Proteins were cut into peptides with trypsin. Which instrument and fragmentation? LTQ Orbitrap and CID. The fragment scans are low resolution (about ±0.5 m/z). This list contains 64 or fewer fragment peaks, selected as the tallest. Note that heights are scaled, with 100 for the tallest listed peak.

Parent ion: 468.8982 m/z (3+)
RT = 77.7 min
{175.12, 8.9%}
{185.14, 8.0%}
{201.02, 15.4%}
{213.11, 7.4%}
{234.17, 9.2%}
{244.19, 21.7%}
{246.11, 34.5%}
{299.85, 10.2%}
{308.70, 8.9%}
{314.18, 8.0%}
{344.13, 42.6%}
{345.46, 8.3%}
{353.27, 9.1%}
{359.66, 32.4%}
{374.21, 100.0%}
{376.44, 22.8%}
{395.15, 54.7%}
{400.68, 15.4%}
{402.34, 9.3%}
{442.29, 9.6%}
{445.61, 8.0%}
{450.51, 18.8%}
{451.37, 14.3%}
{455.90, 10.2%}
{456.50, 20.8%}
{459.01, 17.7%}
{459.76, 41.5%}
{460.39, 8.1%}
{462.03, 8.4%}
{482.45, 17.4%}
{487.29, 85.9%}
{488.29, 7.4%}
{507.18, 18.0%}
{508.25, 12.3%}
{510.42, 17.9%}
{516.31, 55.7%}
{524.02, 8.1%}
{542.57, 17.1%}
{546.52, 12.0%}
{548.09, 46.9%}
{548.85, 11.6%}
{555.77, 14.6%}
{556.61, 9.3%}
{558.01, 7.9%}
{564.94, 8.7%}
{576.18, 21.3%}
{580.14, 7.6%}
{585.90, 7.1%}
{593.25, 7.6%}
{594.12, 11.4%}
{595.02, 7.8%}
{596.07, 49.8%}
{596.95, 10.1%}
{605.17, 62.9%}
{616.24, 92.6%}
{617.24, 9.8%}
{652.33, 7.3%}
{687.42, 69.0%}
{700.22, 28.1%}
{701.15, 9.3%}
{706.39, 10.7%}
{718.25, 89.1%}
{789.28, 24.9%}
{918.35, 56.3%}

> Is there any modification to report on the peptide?
No modification to report.

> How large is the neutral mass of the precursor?
The calculation (m/z − 1.00728) × 3 returns 1403.673 Da.

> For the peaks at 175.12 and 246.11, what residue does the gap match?
The interval measures 70.99 and matches alanine (A), residue mass 71.04.

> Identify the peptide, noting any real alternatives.
TDEQMLAELQAR
Match confidence: 0.99

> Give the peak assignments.
175.12 y1, 244.19 y4++, 246.11 y2, 308.70 y5++, 344.13 y6++, 359.66 b6++, 374.21 y3, 395.15 b7++, 400.68 y7++, 459.76 b8++, 487.29 y4, 488.29 y4 iso1, 507.18 b9-H2O++, 516.31 b9++, 580.14 b10++, 585.90 y10-H2O++, 605.17 b5, 616.24 y5, 617.24 y5 iso1, 652.33 y11++, 687.42 y6, 700.22 b6-H2O, 701.15 b6-H2O iso1, 718.25 b6, 789.28 b7, 918.35 b8

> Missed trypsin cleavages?
No site was missed.

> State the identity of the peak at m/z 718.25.
Identity of m/z 718.25: b6 - the first 6 residues (TDEQML), charge 1+.